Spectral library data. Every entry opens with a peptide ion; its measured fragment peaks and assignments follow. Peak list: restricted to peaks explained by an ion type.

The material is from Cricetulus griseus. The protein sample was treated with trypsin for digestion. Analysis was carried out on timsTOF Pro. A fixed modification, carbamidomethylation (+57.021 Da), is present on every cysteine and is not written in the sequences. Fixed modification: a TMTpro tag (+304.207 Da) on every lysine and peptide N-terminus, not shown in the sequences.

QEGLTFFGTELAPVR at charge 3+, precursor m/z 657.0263
120.081 = 1000 F immonium
175.120 = 200 y(1)
197.128 = 110 internal PV
354.212 = 83 y(3)-NH3
433.274 = 136 b(1)
555.357 = 197 y(5)
562.315 = 103 b(2)
619.335 = 413 b(3)
684.403 = 89 y(6)
704.428 = 65 a(4)
732.420 = 264 b(4)
785.447 = 131 y(7)
815.459 = 267 b(5)-H2O
833.465 = 260 b(5)
842.471 = 363 y(8)
989.541 = 169 y(9)
Match probability: 0.99

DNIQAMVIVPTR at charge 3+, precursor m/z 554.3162
305.214 = 214 whole tag
355.208 = 99 y(3)-H2O
356.191 = 106 y(3)-NH3
373.224 = 182 y(3)
420.244 = 216 b(1)
506.290 = 154 a(2)
534.284 = 1000 b(2)
585.368 = 415 y(5)
619.374 = 275 a(3)
647.367 = 295 b(3)
684.442 = 90 y(6)
775.423 = 182 b(4)
846.464 = 184 b(5)
Match probability: 0.99